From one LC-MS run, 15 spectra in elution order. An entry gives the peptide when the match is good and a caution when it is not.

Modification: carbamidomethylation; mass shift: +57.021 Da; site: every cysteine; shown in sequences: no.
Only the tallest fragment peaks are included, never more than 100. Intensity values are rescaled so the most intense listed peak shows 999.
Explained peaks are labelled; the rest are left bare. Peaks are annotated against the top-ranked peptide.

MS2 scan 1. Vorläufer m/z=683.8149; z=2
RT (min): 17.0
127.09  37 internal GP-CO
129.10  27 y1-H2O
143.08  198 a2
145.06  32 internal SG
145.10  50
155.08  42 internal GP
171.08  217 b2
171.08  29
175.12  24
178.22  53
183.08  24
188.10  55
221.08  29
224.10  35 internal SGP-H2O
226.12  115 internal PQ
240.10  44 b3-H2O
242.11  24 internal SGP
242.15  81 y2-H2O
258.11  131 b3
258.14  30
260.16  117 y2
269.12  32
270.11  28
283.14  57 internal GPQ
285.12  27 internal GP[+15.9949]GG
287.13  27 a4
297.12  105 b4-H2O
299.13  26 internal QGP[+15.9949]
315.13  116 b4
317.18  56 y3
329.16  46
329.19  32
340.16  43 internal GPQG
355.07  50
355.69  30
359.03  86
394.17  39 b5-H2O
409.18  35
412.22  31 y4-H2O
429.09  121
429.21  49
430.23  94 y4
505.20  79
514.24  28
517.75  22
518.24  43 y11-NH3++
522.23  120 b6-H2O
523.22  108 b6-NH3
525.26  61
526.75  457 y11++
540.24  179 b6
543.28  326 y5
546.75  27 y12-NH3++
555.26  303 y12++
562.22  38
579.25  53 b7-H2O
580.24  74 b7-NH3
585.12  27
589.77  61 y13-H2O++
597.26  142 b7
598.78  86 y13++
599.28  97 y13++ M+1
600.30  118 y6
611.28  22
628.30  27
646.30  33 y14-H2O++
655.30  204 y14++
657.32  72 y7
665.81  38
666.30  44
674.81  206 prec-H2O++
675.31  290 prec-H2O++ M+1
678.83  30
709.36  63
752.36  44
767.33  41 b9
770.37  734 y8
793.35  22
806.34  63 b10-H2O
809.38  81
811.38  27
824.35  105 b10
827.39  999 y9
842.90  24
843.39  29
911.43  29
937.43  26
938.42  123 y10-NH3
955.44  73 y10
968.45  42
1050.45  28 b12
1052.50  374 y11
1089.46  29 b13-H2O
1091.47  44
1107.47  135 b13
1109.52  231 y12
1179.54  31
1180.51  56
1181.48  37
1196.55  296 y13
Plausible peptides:
1) GP[+15.9949]SGPQGP[+15.9949]GGP[+15.9949]P[+15.9949]GP[+15.9949]K, 75%

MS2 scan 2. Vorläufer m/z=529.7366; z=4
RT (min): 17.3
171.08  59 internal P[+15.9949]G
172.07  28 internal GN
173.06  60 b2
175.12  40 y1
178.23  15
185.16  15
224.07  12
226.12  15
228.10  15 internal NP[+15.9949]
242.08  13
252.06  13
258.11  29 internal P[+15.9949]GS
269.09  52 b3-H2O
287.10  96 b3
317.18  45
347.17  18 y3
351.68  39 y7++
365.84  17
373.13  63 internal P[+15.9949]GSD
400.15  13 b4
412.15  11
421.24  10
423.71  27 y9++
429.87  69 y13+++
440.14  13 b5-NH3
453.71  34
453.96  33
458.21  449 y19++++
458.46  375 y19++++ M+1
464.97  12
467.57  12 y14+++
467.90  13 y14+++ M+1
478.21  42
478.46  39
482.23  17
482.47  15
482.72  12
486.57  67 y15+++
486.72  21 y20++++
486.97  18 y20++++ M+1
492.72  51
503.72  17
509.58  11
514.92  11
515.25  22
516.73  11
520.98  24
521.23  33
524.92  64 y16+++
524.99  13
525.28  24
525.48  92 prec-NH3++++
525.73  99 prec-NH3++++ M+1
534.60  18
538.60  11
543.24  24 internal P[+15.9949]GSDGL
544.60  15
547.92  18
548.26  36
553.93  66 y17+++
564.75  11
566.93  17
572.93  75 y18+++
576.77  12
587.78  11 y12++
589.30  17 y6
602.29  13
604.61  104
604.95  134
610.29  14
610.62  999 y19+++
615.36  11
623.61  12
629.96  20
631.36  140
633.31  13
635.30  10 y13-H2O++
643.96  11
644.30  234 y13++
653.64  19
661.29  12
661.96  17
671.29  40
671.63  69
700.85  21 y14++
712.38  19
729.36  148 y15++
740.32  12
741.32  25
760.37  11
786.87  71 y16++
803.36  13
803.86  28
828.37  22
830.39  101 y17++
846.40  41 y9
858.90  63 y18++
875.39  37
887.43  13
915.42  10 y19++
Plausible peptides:
1) DGNP[+15.9949]GSDGLP[+15.9949]GRDGSP[+15.9949]GGKGDR, 90%
Modified residues: oxidation on P4, oxidation on P10 and oxidation on P16; Formula: C81H130N30O37; Share of listed intensity explained: 71%; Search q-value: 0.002; Source protein: Collagen alpha-1(III) chain (COL3A1, P02461)

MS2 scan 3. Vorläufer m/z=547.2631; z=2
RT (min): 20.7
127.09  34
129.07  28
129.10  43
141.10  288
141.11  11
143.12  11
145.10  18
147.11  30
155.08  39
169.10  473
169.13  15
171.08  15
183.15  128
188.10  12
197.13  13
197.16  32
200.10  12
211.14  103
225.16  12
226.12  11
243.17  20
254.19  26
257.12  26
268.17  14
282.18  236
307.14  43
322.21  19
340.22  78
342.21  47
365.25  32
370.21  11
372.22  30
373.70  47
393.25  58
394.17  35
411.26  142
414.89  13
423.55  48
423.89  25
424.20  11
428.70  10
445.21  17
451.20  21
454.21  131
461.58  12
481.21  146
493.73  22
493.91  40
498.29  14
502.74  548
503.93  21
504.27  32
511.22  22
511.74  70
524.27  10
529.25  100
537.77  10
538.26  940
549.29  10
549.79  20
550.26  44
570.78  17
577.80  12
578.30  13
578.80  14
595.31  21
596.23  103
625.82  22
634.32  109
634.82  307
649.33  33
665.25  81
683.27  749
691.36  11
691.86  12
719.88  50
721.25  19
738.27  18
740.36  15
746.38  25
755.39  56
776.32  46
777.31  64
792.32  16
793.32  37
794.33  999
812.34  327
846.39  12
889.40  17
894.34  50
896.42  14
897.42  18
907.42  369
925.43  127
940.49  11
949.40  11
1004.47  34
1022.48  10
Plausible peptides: unidentified

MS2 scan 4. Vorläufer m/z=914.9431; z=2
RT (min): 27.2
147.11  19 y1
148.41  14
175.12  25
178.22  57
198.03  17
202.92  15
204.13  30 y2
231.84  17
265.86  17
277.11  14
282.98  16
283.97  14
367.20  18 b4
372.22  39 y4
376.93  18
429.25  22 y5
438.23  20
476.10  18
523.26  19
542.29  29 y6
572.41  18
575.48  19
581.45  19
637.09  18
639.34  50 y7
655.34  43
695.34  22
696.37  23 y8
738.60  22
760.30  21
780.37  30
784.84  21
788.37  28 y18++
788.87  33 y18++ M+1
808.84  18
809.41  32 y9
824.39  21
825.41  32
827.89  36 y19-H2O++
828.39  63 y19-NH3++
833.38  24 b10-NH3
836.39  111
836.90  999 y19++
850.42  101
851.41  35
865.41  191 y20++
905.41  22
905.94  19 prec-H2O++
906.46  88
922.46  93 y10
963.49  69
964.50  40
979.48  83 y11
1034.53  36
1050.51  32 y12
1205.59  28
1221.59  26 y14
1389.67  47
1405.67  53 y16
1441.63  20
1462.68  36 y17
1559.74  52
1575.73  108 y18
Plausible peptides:
1) VGPP[+15.9949]GPSGNAGP[+15.9949]P[+15.9949]GPP[+15.9949]GPAGK, 45%
2) VGPP[+15.9949]GP[+15.9949]SGNAGPP[+15.9949]GPP[+15.9949]GPAGK, 15%
These differ only in where the modification sits.

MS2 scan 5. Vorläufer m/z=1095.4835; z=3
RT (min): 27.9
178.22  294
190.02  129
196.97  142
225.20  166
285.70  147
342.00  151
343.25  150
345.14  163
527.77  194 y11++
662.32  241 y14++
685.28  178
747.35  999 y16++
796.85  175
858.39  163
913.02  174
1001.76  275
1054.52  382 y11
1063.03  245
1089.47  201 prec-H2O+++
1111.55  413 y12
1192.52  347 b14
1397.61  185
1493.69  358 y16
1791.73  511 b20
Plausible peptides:
1) GPAGP[+15.9949]P[+15.9949]GGPGDKGDP[+15.9949]GEDGQP[+15.9949]GPDGP[+15.9949]PGPAGTTGQR, 5%
2) GPAGP[+15.9949]PGGP[+15.9949]GDKGDP[+15.9949]GEDGQP[+15.9949]GPDGP[+15.9949]PGPAGTTGQR, 5%
3) GP[+15.9949]AGPP[+15.9949]GGPGDKGDP[+15.9949]GEDGQP[+15.9949]GPDGP[+15.9949]PGPAGTTGQR, 5%
4) GP[+15.9949]AGPPGGP[+15.9949]GDKGDP[+15.9949]GEDGQP[+15.9949]GPDGP[+15.9949]PGPAGTTGQR, 5%
These differ only in where the modification sits.

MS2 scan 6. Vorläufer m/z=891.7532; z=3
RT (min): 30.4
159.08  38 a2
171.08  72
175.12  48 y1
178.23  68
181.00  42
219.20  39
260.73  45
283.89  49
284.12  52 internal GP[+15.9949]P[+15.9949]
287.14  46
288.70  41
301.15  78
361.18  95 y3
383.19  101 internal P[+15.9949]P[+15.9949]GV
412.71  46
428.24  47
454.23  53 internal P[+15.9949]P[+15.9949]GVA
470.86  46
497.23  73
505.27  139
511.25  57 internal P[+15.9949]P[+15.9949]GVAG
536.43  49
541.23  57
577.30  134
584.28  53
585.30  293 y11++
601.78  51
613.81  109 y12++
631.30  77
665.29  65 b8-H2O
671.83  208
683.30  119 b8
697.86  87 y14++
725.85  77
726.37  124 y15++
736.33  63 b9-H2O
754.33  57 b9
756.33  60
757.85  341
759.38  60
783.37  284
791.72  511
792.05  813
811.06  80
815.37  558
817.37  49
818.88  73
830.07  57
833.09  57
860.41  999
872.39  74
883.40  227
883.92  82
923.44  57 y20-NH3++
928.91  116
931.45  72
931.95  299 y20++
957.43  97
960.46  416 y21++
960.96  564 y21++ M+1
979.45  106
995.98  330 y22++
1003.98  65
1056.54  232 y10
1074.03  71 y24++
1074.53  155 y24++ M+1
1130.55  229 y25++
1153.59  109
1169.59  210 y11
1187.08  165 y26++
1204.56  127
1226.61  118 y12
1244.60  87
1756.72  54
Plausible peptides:
1) GEGGP[+15.9949]P[+15.9949]GVAGPP[+15.9949]GGSGPAGP[+15.9949]P[+15.9949]GP[+15.9949]QGVKGER, 35%

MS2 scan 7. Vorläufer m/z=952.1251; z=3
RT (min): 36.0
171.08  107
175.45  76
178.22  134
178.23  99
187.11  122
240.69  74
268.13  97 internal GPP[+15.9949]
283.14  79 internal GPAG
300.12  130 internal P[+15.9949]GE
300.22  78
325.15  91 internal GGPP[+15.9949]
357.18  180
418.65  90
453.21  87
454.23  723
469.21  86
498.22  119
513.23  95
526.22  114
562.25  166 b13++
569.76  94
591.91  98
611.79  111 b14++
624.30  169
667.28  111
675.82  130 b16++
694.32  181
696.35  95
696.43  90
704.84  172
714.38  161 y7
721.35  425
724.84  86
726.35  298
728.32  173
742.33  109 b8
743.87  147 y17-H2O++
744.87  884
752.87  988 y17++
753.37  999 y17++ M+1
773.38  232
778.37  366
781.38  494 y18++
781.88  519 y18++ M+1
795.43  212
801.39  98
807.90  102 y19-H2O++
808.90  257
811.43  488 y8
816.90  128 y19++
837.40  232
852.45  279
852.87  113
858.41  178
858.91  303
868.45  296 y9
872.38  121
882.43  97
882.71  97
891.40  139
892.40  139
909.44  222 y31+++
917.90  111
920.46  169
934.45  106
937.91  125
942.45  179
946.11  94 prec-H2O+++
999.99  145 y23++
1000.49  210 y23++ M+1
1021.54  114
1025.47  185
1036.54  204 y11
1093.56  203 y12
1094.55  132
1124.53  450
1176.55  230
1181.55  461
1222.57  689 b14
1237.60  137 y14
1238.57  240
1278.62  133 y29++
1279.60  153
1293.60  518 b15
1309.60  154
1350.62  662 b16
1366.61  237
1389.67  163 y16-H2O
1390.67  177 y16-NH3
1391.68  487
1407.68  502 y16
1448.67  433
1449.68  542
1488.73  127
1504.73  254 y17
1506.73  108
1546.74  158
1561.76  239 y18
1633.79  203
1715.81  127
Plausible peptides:
1) GAP[+15.9949]GEKGEGGPP[+15.9949]GVAGPP[+15.9949]GGSGPAGPP[+15.9949]GP[+15.9949]QGVK, 30%

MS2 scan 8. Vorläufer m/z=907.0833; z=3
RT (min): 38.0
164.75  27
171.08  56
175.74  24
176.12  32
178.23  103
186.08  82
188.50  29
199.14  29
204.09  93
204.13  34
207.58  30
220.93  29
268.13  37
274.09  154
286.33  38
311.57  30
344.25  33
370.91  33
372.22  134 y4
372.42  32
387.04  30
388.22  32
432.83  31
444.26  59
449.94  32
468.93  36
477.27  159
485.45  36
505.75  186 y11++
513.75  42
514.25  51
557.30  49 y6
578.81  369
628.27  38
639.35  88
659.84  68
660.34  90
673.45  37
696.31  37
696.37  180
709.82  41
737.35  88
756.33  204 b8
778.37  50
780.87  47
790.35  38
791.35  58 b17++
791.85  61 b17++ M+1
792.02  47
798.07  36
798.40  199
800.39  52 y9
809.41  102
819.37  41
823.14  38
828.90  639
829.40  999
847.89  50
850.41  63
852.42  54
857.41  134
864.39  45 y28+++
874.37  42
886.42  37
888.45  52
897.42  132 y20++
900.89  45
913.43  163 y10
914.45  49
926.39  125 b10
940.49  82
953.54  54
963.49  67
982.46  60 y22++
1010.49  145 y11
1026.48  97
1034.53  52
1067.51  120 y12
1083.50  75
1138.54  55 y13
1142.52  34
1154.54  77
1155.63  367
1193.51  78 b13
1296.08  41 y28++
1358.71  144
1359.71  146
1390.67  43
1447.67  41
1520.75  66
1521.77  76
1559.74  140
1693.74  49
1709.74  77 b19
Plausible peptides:
1) GAP[+15.9949]GDRGEP[+15.9949]GPP[+15.9949]GP[+15.9949]AGFAGPP[+15.9949]GADGQPGAK, 35%

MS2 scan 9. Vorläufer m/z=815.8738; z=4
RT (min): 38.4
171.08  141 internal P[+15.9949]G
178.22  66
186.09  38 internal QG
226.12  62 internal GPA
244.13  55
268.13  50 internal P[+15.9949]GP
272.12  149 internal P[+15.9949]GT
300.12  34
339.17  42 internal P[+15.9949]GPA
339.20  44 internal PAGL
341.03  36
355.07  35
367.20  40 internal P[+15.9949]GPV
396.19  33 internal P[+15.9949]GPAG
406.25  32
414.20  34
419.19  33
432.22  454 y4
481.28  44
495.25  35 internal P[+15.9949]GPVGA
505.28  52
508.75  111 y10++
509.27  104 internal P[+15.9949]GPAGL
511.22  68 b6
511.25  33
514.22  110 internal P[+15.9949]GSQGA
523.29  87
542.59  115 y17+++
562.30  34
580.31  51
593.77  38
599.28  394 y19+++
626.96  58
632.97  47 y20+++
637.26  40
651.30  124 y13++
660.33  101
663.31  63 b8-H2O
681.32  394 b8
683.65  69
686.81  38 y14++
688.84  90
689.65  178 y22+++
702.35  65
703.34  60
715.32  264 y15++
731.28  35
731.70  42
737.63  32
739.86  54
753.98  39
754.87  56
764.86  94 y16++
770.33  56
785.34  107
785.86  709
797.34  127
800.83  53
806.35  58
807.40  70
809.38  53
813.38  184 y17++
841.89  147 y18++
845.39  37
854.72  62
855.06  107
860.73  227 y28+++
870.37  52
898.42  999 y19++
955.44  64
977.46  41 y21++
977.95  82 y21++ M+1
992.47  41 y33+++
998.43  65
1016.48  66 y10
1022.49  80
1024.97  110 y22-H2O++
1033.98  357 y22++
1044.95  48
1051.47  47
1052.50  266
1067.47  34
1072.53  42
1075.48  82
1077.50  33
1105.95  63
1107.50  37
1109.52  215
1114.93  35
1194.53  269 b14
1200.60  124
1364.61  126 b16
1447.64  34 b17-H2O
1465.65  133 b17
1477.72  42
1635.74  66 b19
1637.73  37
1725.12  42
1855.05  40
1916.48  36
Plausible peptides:
1) GDP[+15.9949]GPAGLP[+15.9949]GSQGAP[+15.9949]GTP[+15.9949]GPVGAP[+15.9949]GDAGQRGDP[+15.9949]GSR, 35%

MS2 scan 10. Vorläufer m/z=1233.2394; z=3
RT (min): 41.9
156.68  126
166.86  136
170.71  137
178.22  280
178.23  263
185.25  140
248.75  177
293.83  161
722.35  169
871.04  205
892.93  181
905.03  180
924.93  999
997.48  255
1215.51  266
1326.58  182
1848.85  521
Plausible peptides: unassigned

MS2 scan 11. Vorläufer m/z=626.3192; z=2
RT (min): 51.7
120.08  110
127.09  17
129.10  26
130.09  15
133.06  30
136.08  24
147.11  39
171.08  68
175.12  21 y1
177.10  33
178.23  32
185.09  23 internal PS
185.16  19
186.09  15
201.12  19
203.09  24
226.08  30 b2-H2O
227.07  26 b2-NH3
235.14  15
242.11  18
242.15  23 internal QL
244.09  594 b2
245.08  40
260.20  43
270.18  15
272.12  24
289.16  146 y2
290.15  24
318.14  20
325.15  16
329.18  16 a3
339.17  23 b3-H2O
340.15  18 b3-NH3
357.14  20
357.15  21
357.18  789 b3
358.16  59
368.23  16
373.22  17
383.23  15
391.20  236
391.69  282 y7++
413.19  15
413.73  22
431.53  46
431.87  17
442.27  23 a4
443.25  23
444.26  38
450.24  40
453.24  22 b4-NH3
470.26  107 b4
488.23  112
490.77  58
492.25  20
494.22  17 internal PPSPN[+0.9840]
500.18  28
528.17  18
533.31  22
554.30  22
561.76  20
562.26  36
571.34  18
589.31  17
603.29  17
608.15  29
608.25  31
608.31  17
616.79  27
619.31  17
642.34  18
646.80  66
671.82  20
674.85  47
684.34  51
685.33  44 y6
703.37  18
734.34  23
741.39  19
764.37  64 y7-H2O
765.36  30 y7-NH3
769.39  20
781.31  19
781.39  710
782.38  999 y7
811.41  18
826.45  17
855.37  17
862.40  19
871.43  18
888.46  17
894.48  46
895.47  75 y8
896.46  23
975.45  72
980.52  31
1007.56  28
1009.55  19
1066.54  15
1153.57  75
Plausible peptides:
1) DQLLPPSPN[+0.9840]NR, 90%
Modified residues: deamidation on N9; Formula: C53H86N16O19; Share of listed intensity explained: 51%; Source protein: Collagen alpha-1(VI) chain (COL6A1, P12109)

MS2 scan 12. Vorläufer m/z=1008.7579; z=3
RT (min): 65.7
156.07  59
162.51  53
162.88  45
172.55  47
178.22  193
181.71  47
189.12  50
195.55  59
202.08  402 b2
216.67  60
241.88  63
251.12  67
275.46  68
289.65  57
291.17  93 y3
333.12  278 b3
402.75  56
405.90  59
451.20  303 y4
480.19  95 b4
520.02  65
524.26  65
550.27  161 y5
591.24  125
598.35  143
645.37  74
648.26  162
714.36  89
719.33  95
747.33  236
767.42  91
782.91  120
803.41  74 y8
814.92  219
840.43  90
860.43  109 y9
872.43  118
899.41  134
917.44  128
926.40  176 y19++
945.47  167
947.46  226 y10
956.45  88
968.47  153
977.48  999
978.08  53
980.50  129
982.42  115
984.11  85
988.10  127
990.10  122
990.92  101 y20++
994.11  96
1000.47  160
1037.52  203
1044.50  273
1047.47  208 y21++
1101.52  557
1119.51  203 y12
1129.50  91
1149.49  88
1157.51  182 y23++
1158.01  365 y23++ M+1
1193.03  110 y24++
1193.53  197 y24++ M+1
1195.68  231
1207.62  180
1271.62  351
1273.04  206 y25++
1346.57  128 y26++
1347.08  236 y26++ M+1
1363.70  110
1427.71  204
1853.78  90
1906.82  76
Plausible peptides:
1) SNMFCAGYLEGGKDSCQGDSGGPVVCSGK, 99%
Modified residues: only the fixed ones; Formula: C122H190N36O46S4; Share of listed intensity explained: 33%; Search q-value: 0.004; Source protein: Serine protease 1 (PRSS1, P00760); Peptide ends: one end was not made by the enzyme

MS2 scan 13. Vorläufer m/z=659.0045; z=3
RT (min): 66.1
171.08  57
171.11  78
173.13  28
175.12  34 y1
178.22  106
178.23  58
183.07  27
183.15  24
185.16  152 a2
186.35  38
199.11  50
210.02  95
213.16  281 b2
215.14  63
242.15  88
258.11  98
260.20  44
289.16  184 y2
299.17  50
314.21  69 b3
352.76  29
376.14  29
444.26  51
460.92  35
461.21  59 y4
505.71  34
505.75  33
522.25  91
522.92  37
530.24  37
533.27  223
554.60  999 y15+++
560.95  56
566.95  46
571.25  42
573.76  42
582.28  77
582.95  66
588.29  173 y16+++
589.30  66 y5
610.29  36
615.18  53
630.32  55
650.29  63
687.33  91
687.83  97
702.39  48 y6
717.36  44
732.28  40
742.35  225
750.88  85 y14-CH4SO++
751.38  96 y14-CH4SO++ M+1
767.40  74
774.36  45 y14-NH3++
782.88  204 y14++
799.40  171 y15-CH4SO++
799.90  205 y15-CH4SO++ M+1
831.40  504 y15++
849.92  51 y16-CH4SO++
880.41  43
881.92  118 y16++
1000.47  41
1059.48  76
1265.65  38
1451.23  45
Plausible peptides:
1) VLTPPM[+15.9949]GTVM[+15.9949]DVLKGDNR, 30%
2) VLTPP[+15.9949]MGTVM[+15.9949]DVLKGDNR, 10%
These differ only in where the modification sits.

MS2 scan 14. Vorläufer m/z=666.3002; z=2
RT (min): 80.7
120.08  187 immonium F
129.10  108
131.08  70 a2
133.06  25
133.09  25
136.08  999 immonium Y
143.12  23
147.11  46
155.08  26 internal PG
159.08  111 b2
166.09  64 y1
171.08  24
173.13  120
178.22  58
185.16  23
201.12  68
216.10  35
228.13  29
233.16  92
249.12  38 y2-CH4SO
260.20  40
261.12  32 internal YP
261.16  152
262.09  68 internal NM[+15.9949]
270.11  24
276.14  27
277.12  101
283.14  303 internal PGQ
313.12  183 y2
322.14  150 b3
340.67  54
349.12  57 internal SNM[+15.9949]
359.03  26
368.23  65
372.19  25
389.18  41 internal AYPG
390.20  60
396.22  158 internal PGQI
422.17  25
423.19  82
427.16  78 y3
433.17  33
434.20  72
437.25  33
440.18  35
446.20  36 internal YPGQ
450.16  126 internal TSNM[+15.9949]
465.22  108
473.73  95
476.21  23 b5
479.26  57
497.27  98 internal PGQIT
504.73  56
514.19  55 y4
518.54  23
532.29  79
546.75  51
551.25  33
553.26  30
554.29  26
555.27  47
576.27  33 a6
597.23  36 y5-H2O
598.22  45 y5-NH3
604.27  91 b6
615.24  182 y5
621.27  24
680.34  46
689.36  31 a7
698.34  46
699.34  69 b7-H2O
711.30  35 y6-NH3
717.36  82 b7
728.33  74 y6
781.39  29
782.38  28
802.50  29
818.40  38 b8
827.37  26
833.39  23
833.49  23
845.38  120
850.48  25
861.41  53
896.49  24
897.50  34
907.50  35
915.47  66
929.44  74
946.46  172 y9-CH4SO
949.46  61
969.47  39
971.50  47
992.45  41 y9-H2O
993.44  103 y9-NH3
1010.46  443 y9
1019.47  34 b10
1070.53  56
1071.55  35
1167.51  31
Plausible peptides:
1) SAYPGQITSNM[+15.9949]F, 99%
Modified residues: oxidation on M11; Formula: C58H86N14O20S; Share of listed intensity explained: 59%; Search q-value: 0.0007; Source protein: Serine protease 1 (PRSS1, P00760); Peptide ends: one end was not made by the enzyme

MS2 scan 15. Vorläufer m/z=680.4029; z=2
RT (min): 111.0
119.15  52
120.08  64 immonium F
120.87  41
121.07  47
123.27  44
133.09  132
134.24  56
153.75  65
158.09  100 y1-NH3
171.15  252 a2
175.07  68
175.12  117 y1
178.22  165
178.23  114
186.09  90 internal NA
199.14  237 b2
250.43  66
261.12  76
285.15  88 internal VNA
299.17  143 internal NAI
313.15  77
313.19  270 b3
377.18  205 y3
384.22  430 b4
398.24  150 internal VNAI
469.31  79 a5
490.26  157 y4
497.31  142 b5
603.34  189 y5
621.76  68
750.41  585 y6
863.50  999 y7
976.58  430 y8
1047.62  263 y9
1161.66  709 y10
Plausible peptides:
1) VVNAILFLLSDR, 99%
Modified residues: none; Formula: C63H106N16O17; Share of listed intensity explained: 84%; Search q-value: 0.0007; Source protein: L-xylulose reductase (DCXR, Q7Z4W1); Peptide ends: one end was not made by the enzyme

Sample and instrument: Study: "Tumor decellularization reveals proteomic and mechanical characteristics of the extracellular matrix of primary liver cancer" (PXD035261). Derived from Homo sapiens. The study characterizes the extracellular matrix of primary liver cancers (hepatocellular carcinoma and cholangiocarcinoma) by decellularizing tumor and adjacent liver tissue and profiling the matrix proteome, alongside mechanical testing. Tumor and adjacent non-tumor matrix scaffolds from patients were analyzed by label-free proteomics, some with repeat injections. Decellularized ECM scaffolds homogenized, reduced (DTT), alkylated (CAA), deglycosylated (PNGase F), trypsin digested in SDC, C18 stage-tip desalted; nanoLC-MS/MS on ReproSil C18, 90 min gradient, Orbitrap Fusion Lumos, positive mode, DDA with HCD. For digestion, trypsin was used. Peptides were fragmented with HCD and the spectra were recorded on Orbitrap Fusion Lumos.